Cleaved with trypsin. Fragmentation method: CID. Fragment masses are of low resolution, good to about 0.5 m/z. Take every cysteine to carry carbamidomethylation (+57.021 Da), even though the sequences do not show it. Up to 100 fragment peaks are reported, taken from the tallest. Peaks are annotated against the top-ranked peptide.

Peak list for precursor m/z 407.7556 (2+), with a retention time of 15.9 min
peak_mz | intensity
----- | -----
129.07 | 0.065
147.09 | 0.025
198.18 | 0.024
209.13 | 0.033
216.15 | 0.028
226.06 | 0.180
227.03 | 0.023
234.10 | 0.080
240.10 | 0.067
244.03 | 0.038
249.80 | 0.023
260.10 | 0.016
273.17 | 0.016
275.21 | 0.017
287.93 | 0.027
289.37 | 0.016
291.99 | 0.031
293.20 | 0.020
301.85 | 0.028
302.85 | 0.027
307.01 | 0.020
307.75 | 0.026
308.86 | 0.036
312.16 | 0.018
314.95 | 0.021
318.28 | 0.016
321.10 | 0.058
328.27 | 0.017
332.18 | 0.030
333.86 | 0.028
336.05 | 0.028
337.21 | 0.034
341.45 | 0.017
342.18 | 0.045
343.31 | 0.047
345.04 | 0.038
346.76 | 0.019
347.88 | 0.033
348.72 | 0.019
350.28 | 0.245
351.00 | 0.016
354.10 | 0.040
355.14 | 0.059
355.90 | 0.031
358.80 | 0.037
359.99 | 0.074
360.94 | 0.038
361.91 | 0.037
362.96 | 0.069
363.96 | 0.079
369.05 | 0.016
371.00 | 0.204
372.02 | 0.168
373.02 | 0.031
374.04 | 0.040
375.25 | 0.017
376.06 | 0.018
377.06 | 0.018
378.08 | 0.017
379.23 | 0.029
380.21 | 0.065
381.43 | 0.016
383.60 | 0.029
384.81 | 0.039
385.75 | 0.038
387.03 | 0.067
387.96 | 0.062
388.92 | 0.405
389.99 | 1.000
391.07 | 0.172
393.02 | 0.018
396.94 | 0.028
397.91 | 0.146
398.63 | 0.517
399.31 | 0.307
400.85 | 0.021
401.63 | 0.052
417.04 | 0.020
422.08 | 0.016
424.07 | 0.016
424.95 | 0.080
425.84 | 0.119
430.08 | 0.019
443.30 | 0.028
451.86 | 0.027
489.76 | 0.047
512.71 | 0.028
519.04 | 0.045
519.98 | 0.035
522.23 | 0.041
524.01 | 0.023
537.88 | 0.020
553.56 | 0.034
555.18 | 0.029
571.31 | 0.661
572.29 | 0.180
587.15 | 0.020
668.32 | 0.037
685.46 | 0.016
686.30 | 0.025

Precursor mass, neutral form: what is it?
813.497 Da, i.e. (m/z − 1.00728) × 2.

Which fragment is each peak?
147.09: y1 +K
244.03: y2 +P
443.30: b4
571.31: b5 +K
226.06: y2-H2O
398.63: p-H2O++

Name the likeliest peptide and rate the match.
1) EISIKPK: good